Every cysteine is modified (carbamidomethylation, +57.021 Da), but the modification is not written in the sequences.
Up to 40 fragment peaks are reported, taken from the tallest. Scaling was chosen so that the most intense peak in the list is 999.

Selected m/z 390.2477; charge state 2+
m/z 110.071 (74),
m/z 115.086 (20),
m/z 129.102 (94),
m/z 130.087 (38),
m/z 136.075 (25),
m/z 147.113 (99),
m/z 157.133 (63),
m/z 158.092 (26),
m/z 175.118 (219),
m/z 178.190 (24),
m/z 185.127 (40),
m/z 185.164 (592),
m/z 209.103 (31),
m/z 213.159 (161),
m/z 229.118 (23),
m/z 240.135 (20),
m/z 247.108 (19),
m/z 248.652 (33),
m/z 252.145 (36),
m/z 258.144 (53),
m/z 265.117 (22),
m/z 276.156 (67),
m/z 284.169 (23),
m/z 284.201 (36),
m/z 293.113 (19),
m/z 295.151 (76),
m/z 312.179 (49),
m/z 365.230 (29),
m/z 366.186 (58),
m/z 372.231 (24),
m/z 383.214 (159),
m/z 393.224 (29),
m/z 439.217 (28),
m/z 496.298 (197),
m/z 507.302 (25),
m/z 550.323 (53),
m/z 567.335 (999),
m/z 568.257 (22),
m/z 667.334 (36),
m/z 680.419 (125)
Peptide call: VIALAHR, probability 0.99
Mods: none
Chemical formula: C35H62N12O8
Precursor error: -0.7 ppm
Share of listed intensity explained: 78%
Bond coverage: 6 of 6
Residues the ladder does not order: none
Peaks accounted for:
imm(H)	110.071
int. IA-CO	157.133
y1-NH3+	158.092
y1+	175.118
int. IA	185.127
a2+	185.164
int. AH	209.103
b2+	213.159
y4++	248.652
y5++	284.169
y2-NH3+	295.151
y2+	312.179
y3-NH3+	366.186
y3+	383.214
int. ALAH	393.224
y4+	496.298
y5+	567.335
y6+	680.419

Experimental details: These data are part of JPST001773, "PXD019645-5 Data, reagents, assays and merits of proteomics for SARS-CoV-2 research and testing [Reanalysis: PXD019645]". Deep-scale proteomes of cell line models used in SARS-CoV-2 research (Calu-3, Caco-2, ACE2-transfected A549, Vero E6) and proteome changes upon viral infection of Vero E6 cells, reanalysed here. For digestion, trypsin was used. Acquired on Orbitrap Fusion Lumos.